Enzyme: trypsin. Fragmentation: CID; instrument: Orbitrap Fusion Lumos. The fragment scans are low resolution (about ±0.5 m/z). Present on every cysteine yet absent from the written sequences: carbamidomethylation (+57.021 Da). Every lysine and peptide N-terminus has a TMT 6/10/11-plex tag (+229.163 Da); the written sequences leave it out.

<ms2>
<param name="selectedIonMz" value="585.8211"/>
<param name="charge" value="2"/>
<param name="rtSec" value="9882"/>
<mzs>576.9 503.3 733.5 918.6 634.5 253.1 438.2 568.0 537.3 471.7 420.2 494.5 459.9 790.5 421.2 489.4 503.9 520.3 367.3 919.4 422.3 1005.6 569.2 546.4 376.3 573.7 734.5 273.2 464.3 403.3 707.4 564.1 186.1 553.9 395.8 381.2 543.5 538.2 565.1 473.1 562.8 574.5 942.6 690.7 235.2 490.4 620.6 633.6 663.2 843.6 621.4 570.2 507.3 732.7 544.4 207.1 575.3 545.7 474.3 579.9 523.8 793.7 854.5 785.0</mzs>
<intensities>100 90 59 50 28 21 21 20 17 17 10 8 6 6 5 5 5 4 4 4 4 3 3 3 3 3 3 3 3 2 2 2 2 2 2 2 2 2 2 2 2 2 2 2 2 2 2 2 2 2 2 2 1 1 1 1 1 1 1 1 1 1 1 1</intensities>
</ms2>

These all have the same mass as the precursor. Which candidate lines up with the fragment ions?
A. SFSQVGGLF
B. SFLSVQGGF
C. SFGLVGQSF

C.

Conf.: 99%
Fragment ions: 253.1 y2, 381.2 y3, 420.2 y4-H2O, 438.2 y4, 464.3 b2, 503.3 b3-H2O, 520.3 y5-NH3, 537.3 y5, 538.2 y5 13C, 576.9 prec-H2O++, 634.5 b4, 707.4 y7, 733.5 b5, 734.5 b5 13C, 790.5 b6, 918.6 b7, 919.4 b7 13C, 1005.6 b8